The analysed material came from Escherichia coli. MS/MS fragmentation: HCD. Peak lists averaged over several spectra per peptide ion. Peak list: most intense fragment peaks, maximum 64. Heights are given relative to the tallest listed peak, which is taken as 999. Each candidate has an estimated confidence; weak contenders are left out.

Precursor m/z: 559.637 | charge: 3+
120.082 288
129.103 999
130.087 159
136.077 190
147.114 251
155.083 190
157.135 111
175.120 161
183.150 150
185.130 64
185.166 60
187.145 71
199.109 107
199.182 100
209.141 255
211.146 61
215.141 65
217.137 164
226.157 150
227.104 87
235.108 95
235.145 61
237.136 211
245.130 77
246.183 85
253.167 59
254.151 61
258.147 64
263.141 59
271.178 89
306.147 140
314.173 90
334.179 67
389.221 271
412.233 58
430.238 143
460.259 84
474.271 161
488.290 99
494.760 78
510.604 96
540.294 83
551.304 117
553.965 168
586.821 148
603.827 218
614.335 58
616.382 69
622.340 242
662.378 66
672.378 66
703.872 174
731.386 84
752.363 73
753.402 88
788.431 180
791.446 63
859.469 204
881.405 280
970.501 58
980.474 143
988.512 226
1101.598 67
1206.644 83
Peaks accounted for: y1 +K 147.114, y5 488.290, y6 +K 616.382, y8 +GD 788.431, y9 +A 859.469, y9++ 430.238, y10 +E 988.512, y10++ 494.760, y11 +I 1101.598, y11++ 551.304, y12++ +A 586.821, y13++ +A 622.340, y14++ +Y 703.872, y15++ +V 753.402, b2 +[+43.0058]-KV 271.178, y1-H2O 129.103, y1-NH3 130.087, y2-NH3 258.147, y10-H2O 970.501, b2-H2O 253.167, b2-NH3 254.151, b6-NH3 672.378, prec-NH3+++ 553.965, int(YAA) 306.147, int(AIE) 314.173, int(VYA) 334.179, imm. Y 136.077
Match: [+43.0058]-KVYAAIEAGDKAAAQK
Est. probability: 0.65
Alternatives: K[+43.0058]VYAAIEAGDKAAAQK [0.35]
Organism: Escherichia coli